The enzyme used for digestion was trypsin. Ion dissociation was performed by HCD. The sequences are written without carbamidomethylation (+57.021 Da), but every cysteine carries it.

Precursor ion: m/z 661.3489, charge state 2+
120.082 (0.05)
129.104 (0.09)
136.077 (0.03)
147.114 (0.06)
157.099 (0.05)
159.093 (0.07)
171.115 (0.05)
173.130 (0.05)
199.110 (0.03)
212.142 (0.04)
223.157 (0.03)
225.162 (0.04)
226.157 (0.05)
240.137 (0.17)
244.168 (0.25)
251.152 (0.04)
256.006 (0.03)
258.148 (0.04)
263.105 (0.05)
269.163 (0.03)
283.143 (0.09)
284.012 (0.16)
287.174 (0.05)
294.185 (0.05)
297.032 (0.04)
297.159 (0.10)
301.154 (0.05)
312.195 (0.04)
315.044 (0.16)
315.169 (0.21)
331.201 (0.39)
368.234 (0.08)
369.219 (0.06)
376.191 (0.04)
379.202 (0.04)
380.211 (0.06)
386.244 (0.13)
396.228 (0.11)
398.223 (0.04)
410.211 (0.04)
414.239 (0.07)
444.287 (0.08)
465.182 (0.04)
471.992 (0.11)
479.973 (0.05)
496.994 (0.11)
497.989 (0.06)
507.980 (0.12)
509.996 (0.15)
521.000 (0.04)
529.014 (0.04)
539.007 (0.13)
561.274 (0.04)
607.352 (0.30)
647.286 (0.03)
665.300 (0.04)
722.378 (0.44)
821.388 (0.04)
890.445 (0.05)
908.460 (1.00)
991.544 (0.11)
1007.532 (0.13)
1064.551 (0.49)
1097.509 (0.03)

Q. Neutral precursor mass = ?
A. (m/z − 1.00728) × 2 = 1320.683 Da.

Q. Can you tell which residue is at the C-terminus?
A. Lysine (K).

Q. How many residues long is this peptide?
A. The peptide has 12 residues.

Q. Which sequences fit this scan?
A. GSIGVWN(deam)YISPK
Certainty: near certain, 99%

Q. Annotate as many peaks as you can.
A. y_1-18 (129.104), Y immonium (136.077), y_1 (147.114), int(GV) (157.099), W immonium (159.093), int(IG) (171.115), y_2-18 (226.157), b_3-18 (240.137), y_2 (244.168), b_3 (258.148), a_4 (287.174), b_4-18 (297.159), b_4 (315.169), y_3 (331.201), a_5 (386.244), b_5-18 (396.228), b_5 (414.239), y_4 (444.287), int(WN(deam)Y) (465.182), y_5 (607.352), y_6 (722.378), y_7-18 (890.445), y_7 (908.460), y_8 (1007.532), y_9 (1064.551)

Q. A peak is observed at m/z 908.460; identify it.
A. m/z 908.460, ion y_7, the last 7 residues (WNYISPK), charge 1+.